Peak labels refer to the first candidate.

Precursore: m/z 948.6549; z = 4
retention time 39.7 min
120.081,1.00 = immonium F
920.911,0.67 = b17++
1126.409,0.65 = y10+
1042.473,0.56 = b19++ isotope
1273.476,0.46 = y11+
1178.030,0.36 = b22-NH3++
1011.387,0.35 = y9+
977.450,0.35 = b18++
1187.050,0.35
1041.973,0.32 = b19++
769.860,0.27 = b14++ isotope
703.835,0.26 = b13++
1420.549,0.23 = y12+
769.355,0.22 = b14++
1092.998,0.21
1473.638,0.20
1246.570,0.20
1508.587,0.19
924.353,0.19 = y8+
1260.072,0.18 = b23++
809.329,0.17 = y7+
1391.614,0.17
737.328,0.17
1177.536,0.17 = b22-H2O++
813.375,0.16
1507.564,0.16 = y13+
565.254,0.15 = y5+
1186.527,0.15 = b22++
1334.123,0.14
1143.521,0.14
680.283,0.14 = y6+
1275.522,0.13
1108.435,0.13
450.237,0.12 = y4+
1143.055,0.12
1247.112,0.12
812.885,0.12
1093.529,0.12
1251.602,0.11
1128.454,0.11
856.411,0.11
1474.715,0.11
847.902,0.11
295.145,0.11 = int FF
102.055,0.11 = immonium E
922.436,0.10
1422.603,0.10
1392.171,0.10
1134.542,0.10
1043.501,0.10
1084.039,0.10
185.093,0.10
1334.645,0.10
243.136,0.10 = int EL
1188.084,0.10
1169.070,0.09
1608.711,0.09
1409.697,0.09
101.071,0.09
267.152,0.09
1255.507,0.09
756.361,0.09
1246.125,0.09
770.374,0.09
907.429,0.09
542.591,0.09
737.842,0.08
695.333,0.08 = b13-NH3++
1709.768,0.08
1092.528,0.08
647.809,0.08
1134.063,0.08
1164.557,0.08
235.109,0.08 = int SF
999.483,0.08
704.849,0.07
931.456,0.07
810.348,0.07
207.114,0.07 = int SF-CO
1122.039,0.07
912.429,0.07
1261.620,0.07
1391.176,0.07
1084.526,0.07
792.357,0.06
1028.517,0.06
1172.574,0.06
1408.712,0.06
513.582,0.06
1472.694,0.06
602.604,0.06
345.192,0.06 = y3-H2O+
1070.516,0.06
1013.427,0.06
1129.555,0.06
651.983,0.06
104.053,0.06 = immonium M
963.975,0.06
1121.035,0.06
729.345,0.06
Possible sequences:
* RREPGGYDSSSTLMSSELETTSFFDSDEDDSTSR: 0.99
PTMs: none
Elemental formula: C154H235N43O67S
Monoisotopic mass: 3790.6024 Da
Error: -3.1 ppm
Matched intensity: 52%
Backbone bonds with an ion: 15 of 33
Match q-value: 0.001
Protein match: Segment polarity protein dishevelled homolog DVL-3 (DVL3, Q92997)
Position in protein: 167-200

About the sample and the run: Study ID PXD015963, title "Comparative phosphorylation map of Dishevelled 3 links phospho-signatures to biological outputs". Species: Homo sapiens. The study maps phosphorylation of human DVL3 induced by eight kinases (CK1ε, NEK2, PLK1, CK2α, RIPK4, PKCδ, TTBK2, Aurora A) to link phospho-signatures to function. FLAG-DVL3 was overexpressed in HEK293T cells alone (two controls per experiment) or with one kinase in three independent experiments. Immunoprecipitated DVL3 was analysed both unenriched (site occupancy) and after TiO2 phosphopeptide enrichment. FLAG-DVL3 immunoprecipitation, SDS-PAGE band excision, trypsin then chymotrypsin in-gel digestion; 1/10 analysed directly, 9/10 TiO2 phosphopeptide enriched; nanoLC C18 65 min gradient, Orbitrap Elite top10 DDA with HCD. Sample details: strain: HEK293T; material: cells, anti-FLAG immunoprecipitate (DVL3 gel band); genotype: FLAG-DVL3 overexpression; treatment: PLK1 co-expression; extract: unenriched digest. The sample was digested using trypsin. Note that the data were acquired on LTQ Orbitrap Elite with HCD fragmentation.